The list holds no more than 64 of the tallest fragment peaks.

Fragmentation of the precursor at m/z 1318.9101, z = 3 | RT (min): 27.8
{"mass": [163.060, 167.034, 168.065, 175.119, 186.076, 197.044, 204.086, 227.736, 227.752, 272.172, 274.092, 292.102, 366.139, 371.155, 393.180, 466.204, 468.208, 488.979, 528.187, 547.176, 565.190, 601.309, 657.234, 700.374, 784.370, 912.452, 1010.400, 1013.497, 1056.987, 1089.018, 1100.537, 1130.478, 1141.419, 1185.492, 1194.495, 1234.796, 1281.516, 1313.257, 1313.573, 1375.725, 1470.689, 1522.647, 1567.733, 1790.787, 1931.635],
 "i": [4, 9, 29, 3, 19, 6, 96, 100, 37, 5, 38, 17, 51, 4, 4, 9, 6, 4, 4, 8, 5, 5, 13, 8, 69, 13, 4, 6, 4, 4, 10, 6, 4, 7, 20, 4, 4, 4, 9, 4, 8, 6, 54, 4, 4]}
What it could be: {"EGAHAPC(cam)ASEEAATESSESGSTLQPPSADSTPDVNQSPR": 0.90}
Modifications: carbamidomethylation on C7
Molecular formula: C158H248N48O69S
Cleavages seen: 13 of 38
Residues the ladder does not order: E1-A5, P6-E10, E11-A13, T14-L23, P26-D29, P32-D33, N35-S37
Peak assignments: 784.370 (y15^2), 1567.733 (y15), 1194.495 (b24^2), 912.452 (y8), 1100.537 (y10), 466.204 (b5), 700.374 (y6), 1470.689 (y14), 1185.492 (b24-H2O^2), 1013.497 (y9), 1130.478 (b23^2), 468.208 (PPSAD internal), 272.172 (y2), 601.309 (y5), 1010.400 (b10), 371.155 (PSAD internal), 1281.516 (b13), 175.119 (y1)

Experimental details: The peptides result from digestion with trypsin. Tandem mass spectra were obtained by HCD.